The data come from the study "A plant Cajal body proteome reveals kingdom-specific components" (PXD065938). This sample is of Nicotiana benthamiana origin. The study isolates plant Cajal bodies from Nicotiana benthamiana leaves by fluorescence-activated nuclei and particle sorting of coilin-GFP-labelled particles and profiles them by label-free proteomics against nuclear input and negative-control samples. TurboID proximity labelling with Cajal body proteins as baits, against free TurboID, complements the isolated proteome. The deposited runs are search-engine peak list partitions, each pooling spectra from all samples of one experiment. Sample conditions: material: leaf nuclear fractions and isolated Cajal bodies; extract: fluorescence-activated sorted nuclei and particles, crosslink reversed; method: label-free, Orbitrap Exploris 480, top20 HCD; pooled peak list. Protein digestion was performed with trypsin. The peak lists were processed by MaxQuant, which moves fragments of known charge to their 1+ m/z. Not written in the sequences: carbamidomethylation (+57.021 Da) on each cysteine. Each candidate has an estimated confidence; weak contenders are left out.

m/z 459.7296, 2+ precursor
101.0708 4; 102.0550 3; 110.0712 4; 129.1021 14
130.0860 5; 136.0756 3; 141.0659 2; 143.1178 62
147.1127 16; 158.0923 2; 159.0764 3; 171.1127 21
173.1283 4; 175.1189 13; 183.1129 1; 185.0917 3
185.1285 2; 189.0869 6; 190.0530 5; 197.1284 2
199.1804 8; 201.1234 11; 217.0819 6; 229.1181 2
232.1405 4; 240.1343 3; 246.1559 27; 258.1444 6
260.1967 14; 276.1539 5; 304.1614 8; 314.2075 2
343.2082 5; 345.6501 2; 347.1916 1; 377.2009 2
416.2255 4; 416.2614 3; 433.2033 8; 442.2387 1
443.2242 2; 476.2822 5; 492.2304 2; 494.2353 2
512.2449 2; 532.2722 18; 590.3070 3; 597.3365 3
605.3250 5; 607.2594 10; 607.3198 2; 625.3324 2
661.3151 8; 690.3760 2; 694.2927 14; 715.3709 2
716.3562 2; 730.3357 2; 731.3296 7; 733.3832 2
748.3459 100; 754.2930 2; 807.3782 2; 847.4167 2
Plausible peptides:
1. AVSEVEER | secure
Mods: none
Calculated mass: 917.4454 Da
Precursor mass error: -0.8 ppm
Bonds covered: 7 of 7
Matched peaks:
175.1189  y(1)+
304.1614  y(2)+
433.2033  y(3)+
532.2722  y(4)+
661.3151  y(5)+
748.3459  y(6)+
847.4167  y(7)+
171.1127  b(2)+
258.1444  b(3)+
158.0923  y(1)-NH3+
730.3357  y(6)-H2O+
240.1343  b(3)-H2O+
143.1178  a(2)+
189.0869  int SE-CO
201.1234  int EV-CO
217.0819  int SE
229.1181  int EV
102.0550  imm E